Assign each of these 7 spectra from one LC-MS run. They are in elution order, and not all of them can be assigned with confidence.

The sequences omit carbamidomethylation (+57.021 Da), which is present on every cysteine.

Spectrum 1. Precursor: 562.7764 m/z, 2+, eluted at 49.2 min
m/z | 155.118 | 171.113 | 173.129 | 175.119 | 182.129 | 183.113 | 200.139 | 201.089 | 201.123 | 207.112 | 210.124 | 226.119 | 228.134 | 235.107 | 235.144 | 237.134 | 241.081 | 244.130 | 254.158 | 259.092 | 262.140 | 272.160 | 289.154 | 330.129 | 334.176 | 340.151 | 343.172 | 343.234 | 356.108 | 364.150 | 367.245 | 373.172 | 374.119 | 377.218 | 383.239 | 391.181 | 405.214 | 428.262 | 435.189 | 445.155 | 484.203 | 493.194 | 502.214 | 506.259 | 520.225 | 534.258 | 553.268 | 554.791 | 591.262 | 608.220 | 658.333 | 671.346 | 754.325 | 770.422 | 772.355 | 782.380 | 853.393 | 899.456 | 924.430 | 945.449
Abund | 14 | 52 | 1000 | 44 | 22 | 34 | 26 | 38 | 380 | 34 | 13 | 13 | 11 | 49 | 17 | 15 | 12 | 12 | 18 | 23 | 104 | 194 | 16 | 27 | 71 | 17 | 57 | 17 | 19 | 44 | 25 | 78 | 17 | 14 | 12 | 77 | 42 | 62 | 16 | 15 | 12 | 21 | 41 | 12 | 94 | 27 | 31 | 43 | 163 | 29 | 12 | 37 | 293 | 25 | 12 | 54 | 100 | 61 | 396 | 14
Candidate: TVAVYAEEDK
Certainty: 0.99
Modifications: none | Calculated monoisotopic mass: 1123.5397 Da | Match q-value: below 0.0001
Assigned peaks:
m/z 262.14: y2
m/z 391.18: y3
m/z 520.23: y4
m/z 591.26: y5
m/z 754.33: y6
m/z 853.39: y7
m/z 924.43: y8
m/z 201.12: b2
m/z 272.16: b3
m/z 244.13: y2-H2O
m/z 373.17: y3-H2O
m/z 502.21: y4-H2O
m/z 183.11: b2-H2O
m/z 173.13: a2
m/z 171.11: int. VA
m/z 201.09: int. AE
m/z 207.11: int. YA-CO
m/z 235.11: int. YA
m/z 241.08: int. EE-H2O
m/z 259.09: int. EE
m/z 330.13: int. AEE
m/z 334.18: int. AVY
m/z 356.11: int. EED-H2O
m/z 364.15: int. YAE
m/z 374.12: int. EED
m/z 405.21: int. AVYA
m/z 445.16: int. AEED
m/z 493.19: int. YAEE

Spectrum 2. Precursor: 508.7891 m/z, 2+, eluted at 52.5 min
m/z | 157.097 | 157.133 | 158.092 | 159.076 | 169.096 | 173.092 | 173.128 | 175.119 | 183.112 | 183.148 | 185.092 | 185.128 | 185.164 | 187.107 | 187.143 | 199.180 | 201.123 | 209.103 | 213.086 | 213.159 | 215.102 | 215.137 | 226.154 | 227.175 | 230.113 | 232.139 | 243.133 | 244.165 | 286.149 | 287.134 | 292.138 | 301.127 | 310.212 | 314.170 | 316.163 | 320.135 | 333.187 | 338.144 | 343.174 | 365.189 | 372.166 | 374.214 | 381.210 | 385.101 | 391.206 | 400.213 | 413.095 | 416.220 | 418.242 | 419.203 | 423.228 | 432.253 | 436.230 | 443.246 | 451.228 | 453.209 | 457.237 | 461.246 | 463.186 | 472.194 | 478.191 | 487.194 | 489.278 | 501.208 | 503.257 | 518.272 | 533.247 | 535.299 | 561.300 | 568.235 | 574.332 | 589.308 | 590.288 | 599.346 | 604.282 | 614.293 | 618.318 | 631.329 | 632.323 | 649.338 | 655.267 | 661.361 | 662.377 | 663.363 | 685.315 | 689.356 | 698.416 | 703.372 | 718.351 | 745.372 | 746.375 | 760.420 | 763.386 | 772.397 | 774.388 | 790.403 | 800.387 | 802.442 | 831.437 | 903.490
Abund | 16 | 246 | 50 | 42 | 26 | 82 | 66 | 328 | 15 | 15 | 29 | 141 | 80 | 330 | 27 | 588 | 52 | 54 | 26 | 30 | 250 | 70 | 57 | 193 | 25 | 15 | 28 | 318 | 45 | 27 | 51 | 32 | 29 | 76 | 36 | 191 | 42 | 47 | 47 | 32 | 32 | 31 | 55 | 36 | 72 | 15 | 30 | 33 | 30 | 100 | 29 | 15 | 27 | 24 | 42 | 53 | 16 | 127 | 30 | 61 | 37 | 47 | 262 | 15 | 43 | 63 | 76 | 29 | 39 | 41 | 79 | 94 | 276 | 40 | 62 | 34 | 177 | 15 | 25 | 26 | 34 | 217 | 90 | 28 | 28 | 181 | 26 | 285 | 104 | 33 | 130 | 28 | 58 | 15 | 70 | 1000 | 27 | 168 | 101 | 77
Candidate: IITAEGVGTR
Certainty: 0.99
Modifications: none | Calculated monoisotopic mass: 1015.5662 Da | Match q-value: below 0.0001
Assigned peaks:
m/z 175.12: y1
m/z 333.19: y3
m/z 432.25: y4
m/z 489.28: y5
m/z 618.32: y6
m/z 689.36: y7
m/z 790.40: y8
m/z 903.49: y9
m/z 227.18: b2
m/z 158.09: y1-NH3
m/z 316.16: y3-NH3
m/z 772.40: y8-H2O
m/z 443.25: y9-H2O^2
m/z 310.21: b3-H2O
m/z 199.18: a2
Probably mixed in: QVHAVNNVSLSAQR (3+), giving y3 374.21, b4 436.23, y4 461.25, b5 535.30, y5 574.33, b6 649.34, y6 661.36, b7 763.39

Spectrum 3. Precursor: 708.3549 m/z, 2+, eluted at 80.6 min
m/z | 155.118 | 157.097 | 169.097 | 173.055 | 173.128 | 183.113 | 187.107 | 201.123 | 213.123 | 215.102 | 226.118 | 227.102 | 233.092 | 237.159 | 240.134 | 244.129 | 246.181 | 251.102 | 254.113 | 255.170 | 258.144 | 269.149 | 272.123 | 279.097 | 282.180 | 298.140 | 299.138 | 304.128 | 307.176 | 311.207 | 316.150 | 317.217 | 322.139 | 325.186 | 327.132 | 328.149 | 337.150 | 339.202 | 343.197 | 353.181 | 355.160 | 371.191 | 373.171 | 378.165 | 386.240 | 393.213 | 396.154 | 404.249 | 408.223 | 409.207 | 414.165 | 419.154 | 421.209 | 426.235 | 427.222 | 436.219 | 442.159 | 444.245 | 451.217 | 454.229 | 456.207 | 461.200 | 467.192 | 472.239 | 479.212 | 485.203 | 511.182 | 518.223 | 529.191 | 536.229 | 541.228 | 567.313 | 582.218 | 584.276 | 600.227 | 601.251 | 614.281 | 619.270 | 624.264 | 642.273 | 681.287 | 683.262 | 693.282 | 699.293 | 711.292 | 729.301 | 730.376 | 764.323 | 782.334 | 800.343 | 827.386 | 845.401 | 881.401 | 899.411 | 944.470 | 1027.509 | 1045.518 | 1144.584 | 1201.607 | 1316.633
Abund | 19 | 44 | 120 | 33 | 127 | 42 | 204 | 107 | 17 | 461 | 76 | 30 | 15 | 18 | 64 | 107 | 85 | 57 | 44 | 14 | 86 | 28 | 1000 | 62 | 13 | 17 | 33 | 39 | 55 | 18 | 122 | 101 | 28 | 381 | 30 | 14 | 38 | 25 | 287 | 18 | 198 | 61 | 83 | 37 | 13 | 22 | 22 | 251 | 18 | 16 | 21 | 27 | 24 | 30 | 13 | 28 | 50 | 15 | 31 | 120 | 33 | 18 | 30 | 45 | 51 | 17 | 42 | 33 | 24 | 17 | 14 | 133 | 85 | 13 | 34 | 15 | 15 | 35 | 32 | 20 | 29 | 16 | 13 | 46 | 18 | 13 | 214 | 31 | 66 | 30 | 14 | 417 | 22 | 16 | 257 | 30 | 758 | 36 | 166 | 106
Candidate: VDGVTVDYYSAVK
Certainty: 0.99
Modifications: none | Calculated monoisotopic mass: 1414.6980 Da | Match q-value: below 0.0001
Assigned peaks:
m/z 246.18: y2
m/z 317.22: y3
m/z 404.25: y4
m/z 567.31: y5
m/z 730.38: y6
m/z 845.40: y7
m/z 944.47: y8
m/z 1045.52: y9
m/z 1144.58: y10
m/z 1201.61: y11
m/z 1316.63: y12
m/z 215.10: b2
m/z 272.12: b3
m/z 371.19: b4
m/z 472.24: b5
m/z 386.24: y4-H2O
m/z 827.39: y7-H2O
m/z 1027.51: y9-H2O
m/z 254.11: b3-H2O
m/z 353.18: b4-H2O
m/z 454.23: b5-H2O
m/z 187.11: a2
m/z 244.13: a3
m/z 343.20: a4
m/z 444.25: a5
m/z 157.10: int. GV
m/z 173.06: int. DG
m/z 173.13: int. VT-CO
m/z 183.11: int. VT-H2O
m/z 201.12: int. VT
m/z 233.09: int. YS-H2O
m/z 240.13: int. GVT-H2O
m/z 251.10: int. YS
m/z 258.14: int. GVT
m/z 279.10: int. DY
m/z 298.14: int. TVD-H2O
m/z 299.14: int. YY-CO
m/z 304.13: int. YSA-H2O
m/z 316.15: int. TVD
m/z 322.14: int. YSA
m/z 327.13: int. YY
m/z 373.17: int. DGVT
m/z 378.17: int. VDY
m/z 396.15: int. YYS-H2O
m/z 414.17: int. YYS
m/z 421.21: int. YSAV
m/z 442.16: int. DYY
m/z 479.21: int. TVDY
m/z 485.20: int. YYSA
m/z 529.19: int. DYYS
m/z 541.23: int. VDYY

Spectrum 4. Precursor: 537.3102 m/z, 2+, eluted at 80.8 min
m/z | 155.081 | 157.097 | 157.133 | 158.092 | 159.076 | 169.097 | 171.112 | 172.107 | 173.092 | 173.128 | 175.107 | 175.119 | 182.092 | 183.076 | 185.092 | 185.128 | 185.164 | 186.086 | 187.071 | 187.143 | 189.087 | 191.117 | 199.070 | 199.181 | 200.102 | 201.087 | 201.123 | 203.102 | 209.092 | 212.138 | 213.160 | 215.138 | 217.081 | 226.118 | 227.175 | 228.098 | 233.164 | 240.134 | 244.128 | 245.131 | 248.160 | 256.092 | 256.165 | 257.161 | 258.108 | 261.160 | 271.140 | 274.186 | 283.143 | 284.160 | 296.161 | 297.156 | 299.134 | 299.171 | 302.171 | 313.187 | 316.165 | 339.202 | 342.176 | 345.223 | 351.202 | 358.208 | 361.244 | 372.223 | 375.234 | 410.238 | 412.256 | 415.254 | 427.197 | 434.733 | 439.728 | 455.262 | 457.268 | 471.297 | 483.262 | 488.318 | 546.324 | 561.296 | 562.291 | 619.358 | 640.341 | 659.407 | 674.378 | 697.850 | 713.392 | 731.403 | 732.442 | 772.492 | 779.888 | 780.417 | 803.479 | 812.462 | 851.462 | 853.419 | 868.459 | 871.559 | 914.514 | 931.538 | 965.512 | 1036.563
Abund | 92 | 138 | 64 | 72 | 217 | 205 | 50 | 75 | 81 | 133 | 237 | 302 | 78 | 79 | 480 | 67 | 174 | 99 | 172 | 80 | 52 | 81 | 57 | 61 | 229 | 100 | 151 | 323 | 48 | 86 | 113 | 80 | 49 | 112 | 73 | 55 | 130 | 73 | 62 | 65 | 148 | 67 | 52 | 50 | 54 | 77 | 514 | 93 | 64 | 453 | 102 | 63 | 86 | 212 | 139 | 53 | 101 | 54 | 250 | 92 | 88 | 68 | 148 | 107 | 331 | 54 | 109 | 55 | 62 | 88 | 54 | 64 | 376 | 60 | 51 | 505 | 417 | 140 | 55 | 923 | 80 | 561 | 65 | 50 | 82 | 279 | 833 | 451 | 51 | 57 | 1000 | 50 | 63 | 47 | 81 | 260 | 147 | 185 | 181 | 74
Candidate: AAQALMLTVR
Certainty: 0.99
Modifications: none | Calculated monoisotopic mass: 1072.6063 Da | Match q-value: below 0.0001
Assigned peaks:
m/z 175.12: y1
m/z 274.19: y2
m/z 375.23: y3
m/z 488.32: y4
m/z 619.36: y5
m/z 732.44: y6
m/z 803.48: y7
m/z 931.54: y8
m/z 271.14: b3
m/z 342.18: b4
m/z 455.26: b5
m/z 158.09: y1-NH3
m/z 257.16: y2-NH3
m/z 358.21: y3-NH3
m/z 914.51: y8-NH3
m/z 457.27: y8-H2O^2
m/z 313.19: int. QAL
m/z 316.17: int. ALM
Probably mixed in: TTVILGQLTK (2+), giving b2 203.10, y2 248.16, b3 302.17, y3 361.24, b4 415.25, y5 546.32, y6 659.41, y7 772.49, y8 871.56

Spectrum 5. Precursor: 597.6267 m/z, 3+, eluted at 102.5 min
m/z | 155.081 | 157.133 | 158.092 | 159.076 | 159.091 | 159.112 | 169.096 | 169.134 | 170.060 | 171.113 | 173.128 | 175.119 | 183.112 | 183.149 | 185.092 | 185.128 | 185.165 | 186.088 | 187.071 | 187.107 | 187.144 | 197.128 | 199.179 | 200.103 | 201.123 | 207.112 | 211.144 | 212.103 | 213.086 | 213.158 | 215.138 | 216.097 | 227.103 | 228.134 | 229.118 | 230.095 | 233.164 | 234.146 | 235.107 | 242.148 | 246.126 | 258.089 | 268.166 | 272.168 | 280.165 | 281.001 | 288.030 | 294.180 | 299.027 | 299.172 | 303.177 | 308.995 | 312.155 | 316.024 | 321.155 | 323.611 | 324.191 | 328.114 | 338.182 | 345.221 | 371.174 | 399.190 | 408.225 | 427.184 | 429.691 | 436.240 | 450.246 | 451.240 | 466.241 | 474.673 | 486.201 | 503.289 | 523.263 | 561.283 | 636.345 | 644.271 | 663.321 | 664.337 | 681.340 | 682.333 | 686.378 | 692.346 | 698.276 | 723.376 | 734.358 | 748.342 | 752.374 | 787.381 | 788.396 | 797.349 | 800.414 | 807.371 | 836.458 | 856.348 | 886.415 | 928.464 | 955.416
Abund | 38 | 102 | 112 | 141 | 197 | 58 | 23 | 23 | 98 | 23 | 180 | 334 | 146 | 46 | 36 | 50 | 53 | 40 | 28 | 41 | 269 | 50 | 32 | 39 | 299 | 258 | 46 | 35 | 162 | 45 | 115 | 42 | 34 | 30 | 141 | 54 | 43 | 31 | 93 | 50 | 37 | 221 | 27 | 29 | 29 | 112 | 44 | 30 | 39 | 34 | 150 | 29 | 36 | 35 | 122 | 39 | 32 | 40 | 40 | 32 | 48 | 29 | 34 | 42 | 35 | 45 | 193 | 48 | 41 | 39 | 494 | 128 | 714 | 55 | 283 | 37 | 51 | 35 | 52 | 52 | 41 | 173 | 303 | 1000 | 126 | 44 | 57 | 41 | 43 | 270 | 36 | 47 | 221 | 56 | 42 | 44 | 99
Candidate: SAPCIDPDVISLGQYR
Certainty: 0.99
Modifications: only the fixed ones | Calculated monoisotopic mass: 1789.8669 Da | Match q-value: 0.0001
Assigned peaks:
m/z 175.12: y1
m/z 338.18: y2
m/z 466.24: y3
m/z 523.26: y4
m/z 636.35: y5
m/z 723.38: y6
m/z 836.46: y7
m/z 159.08: b2
m/z 644.27: b6
m/z 856.35: b8
m/z 955.42: b9
m/z 158.09: y1-NH3
m/z 321.16: y2-NH3
m/z 228.13: a3
m/z 299.17: int. LGQ
m/z 312.16: int. PDV
m/z 328.11: int. DPD
m/z 371.17: int. PCI
m/z 427.18: int. DPDV
m/z 486.20: int. PCID
m/z 698.28: int. PCIDPD

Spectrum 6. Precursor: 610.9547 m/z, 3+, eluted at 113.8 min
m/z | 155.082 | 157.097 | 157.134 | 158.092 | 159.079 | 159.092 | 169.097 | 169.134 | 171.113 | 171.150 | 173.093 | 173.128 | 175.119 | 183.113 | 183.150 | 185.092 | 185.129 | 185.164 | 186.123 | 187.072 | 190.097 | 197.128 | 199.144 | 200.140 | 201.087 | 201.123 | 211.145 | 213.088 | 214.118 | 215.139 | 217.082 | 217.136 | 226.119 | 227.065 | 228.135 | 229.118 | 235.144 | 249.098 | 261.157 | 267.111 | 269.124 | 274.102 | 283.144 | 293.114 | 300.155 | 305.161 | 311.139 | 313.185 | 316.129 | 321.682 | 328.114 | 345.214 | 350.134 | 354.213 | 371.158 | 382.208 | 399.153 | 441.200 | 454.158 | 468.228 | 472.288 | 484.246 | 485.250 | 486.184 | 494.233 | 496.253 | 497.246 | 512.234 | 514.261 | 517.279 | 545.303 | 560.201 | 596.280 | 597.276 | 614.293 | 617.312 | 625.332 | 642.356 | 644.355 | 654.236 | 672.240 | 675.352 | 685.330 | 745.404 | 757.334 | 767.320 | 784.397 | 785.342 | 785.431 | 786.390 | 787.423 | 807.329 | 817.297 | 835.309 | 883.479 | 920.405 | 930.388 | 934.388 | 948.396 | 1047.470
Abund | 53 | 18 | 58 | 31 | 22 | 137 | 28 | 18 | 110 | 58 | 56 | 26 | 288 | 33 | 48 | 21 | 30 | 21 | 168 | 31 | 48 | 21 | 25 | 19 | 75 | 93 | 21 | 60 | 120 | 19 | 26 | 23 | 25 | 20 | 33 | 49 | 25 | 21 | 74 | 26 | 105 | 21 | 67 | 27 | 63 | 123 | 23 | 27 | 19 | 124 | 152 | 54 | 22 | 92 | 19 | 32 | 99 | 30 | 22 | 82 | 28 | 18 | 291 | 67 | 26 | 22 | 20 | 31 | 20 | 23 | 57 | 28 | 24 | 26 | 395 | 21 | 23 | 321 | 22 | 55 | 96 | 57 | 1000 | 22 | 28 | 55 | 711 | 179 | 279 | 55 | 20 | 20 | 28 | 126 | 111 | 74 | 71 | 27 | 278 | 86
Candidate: LPDDASGEYVVAEYFR
Certainty: 0.99
Modifications: none | Calculated monoisotopic mass: 1829.8472 Da | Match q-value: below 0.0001
Assigned peaks:
m/z 175.12: y1
m/z 485.25: y3
m/z 614.29: y4
m/z 685.33: y5
m/z 784.40: y6
m/z 883.48: y7
m/z 211.15: b2
m/z 441.20: b4
m/z 512.23: b5
m/z 785.34: b8
m/z 948.40: b9
m/z 1047.47: b10
m/z 158.09: y1-NH3
m/z 305.16: y2-NH3
m/z 468.23: y3-NH3
m/z 596.28: y4-H2O
m/z 597.28: y4-NH3
m/z 494.23: b5-H2O
m/z 767.32: b8-H2O
m/z 930.39: b9-H2O
m/z 183.15: a2
m/z 757.33: a8
m/z 920.41: a9
m/z 171.11: int. VA
m/z 171.15: int. VV-CO
m/z 173.09: int. AE-CO
m/z 185.09: int. PD-CO
m/z 187.07: int. DA
m/z 199.14: int. VV
m/z 201.09: int. AE
m/z 213.09: int. PD
m/z 274.10: int. DAS
m/z 283.14: int. YF-CO
m/z 293.11: int. EY
m/z 300.16: int. VAE
m/z 311.14: int. YF
m/z 328.11: int. PDD
m/z 350.13: int. GEY
m/z 399.15: int. PDDA
m/z 486.18: int. PDDAS

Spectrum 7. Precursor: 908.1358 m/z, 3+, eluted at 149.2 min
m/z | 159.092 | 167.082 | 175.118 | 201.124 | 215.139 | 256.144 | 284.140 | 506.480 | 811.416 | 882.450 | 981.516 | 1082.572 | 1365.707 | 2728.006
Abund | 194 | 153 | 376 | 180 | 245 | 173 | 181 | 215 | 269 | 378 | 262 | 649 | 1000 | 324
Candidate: ELPSETALIGFAGAPWTVATYMIAGR
Certainty: 0.60
Assigned peaks:
m/z 175.12: y1
m/z 811.42: y7
m/z 882.45: y8
m/z 981.52: y9
m/z 1082.57: y10
m/z 1365.71: y12
m/z 215.14: a2
m/z 201.12: int. TV
m/z 256.14: int. PW-CO
m/z 284.14: int. PW
m/z 159.09: immonium W

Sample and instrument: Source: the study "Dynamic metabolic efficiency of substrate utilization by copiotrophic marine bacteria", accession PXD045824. Organisms in this study: Alteromonas macleodii and Ruegeria pomeroyi DSS-3. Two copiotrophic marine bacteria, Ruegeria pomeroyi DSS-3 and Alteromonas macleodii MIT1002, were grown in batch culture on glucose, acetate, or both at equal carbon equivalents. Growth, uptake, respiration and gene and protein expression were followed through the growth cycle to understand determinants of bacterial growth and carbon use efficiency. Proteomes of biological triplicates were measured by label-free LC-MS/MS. The sample: strain: DSS-3; material: cells; medium: acetate. Digested with trypsin. Data acquired on Orbitrap Fusion.